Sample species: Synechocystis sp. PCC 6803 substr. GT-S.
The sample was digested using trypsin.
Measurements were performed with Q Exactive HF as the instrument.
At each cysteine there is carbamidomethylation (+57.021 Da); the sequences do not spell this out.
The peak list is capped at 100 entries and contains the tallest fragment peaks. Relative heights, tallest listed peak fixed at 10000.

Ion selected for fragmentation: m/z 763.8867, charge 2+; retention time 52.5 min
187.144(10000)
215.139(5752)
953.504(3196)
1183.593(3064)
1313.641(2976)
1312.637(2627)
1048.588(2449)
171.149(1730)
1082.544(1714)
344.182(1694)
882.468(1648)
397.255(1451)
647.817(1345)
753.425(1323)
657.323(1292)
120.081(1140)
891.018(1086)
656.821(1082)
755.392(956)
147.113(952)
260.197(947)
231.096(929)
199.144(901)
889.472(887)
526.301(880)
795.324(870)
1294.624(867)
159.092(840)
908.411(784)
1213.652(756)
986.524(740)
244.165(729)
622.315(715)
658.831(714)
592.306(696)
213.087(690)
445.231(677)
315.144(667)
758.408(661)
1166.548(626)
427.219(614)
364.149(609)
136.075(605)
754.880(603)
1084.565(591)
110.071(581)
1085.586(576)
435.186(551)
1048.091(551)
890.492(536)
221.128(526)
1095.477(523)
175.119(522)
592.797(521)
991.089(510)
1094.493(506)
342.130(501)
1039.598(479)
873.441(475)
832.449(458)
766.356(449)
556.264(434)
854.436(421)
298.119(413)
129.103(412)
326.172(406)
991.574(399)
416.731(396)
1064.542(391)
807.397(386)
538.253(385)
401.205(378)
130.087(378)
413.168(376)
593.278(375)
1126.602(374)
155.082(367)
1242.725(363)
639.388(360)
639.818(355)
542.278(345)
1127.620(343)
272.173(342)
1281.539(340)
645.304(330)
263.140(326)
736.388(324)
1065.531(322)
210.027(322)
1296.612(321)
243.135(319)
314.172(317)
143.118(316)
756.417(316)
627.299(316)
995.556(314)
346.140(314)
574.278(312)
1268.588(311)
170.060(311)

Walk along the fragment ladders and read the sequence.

The precursor m/z of 763.8867 at charge 2+ translates to a neutral mass of 1525.759 Da.

The y ions, taken from the C-terminus, build up from water plus a proton (19.018):
y1 147.113: +128.095 = K
y2 260.197: +113.084 = L/I
y3 397.255: +137.058 = H
y4 526.301: +129.046 = E
y5 639.388: +113.087 = L/I
y6 753.425: +114.037 = N
y7 882.468: +129.043 = E
y8 953.504: +71.036 = A
y9 1082.544: +129.040 = E
y10 1183.593: +101.049 = T
y11 1312.637: +129.044 = E
Step from the final y ion to the whole peptide (MH+): 214.13 = tentatively L/I + T, order unknown

The b-ion series, read from the N-terminus, with a start of 1.007 (one proton):
b2 215.139: +214.132 = tentatively L/I + T, order unknown
b3 344.182: +129.043 = E
b4 445.231: +101.049 = T
b6 645.304: +200.073 = tentatively A + E, order unknown

So far the sequence reads <214.132>ETEAENLEHLK, with masses in place of the unread parts. L stands for leucine or isoleucine, which have the same mass.

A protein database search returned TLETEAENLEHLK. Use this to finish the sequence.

214.132 Da is TL, whose residues add up to 214.132.
Peptide mass: 1525.762 Da (calculated).

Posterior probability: 99%
Annotation:
  110.071 immonium H
  129.103 y1-H2O
  130.087 y1-NH3
  147.113 y1
  187.144 a2
  213.087 ET-H2O internal
  215.139 b2
  231.096 ET internal
  243.135 LE internal
  260.197 y2
  326.172 b3-H2O
  344.182 b3
  397.255 y3
  427.219 b4-H2O
  445.231 b4
  526.301 y4
  556.264 b5-H2O
  592.306 y10++
  627.299 b6-H2O
  639.388 y5
  645.304 b6
  647.817 y11-H2O++
  656.821 y11++
  657.323 y11++ M+1
  753.425 y6
  754.880 parent-H2O++
  882.468 y7
  953.504 y8
  1064.542 y9-H2O
  1082.544 y9
  1183.593 y10
  1294.624 y11-H2O
  1312.637 y11
  1313.641 y11 M+1